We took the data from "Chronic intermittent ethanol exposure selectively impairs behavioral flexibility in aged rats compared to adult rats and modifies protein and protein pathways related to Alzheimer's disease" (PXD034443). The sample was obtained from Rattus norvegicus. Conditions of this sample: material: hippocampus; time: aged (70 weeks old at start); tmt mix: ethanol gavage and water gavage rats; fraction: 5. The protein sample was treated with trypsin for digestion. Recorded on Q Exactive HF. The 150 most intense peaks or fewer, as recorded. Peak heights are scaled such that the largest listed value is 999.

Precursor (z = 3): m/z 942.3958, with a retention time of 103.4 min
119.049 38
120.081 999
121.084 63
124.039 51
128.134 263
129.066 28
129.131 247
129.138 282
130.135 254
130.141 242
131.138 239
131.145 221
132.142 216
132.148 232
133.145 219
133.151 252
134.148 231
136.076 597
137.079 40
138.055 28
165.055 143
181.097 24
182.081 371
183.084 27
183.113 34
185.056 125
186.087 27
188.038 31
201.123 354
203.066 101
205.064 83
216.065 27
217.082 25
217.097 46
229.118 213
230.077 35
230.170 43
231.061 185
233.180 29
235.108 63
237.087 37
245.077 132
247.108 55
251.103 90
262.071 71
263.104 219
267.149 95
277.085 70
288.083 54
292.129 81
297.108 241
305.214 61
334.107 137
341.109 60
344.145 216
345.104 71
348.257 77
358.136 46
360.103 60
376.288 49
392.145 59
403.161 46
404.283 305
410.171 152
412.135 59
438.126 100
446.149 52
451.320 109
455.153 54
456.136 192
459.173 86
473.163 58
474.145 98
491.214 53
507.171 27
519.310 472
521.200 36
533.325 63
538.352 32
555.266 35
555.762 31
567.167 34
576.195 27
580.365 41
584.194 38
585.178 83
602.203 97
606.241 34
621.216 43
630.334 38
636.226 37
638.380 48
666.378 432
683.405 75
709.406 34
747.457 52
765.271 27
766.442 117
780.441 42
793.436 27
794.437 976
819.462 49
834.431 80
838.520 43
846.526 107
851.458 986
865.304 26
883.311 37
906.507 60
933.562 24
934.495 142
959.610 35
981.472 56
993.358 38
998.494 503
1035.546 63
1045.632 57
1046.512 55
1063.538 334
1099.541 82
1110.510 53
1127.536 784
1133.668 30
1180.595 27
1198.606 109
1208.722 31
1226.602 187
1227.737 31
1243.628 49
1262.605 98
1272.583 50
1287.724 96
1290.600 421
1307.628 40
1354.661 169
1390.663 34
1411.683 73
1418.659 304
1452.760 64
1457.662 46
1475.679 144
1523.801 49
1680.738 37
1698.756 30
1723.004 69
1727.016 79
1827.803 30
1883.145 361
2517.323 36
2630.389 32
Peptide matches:
  (+304.21)-VDFQGM(+15.99)EYQGGDDEFFDLDDY (prob. 99%)
Formula: C119[13C]7H170N24[15N]2O46S | Monoisotopic mass: 2824.1659 Da | Precursor error: -0.1 ppm | Explained intensity: 77%
Peaks accounted for:
120.08 → immonium F
851.46 → b5
794.44 → b4
1127.54 → b7
136.08 → immonium Y
998.49 → b6
519.31 → b2
666.38 → b3
1290.60 → b8
182.08 → y1
201.12 → int(DL-28)
1063.54 → b7-64
404.28 → b1
1418.66 → b9
129.14 → reporter ion
128.13 → reporter ion
130.14 → reporter ion
133.15 → reporter ion
129.13 → reporter ion
130.14 → reporter ion
297.11 → y2
131.14 → reporter ion
132.15 → reporter ion
134.15 → reporter ion
131.15 → reporter ion
263.10 → int(DF)
133.15 → reporter ion
132.14 → reporter ion
344.15 → int(DLD)
229.12 → int(DL)
1226.60 → b8-64
231.06 → int(DD)
1354.66 → b9-64
410.17 → int(FFD)
1475.68 → b10
934.50 → b6-64
334.11 → int(GM(+15.99)E)
245.08 → int(DE)
766.44 → a4
203.07 → int(DD-28)
1262.61 → a8
459.17 → int(DLDD)
205.06 → int(GM(+15.99))
1099.54 → a7
292.13 → int(YQ)
834.43 → b5-17
1411.68 → b10-64
345.10 → int(GGDD)
277.09 → int(M(+15.99)E)
121.08 → immonium F+i
235.11 → int(DF-28)
305.21 → whole tag
360.10 → int(DDE)
392.15 → int(DEF)
412.14 → y3
981.47 → b6-17
288.08 → int(GDD)
491.21 → int(FDLD)
1110.51 → b7-17
1272.58 → b8-18
376.29 → a1
638.38 → a3
358.14 → int(QGGD)
1457.66 → b10-18
137.08 → immonium Y+i
230.08 → int(GGD)
1390.66 → a9
1698.76 → b13-64
1827.80 → b14-64
507.17 → int(DDEF)
183.08 → y1+i
186.09 → int(QG)
217.08 → int(DE-28)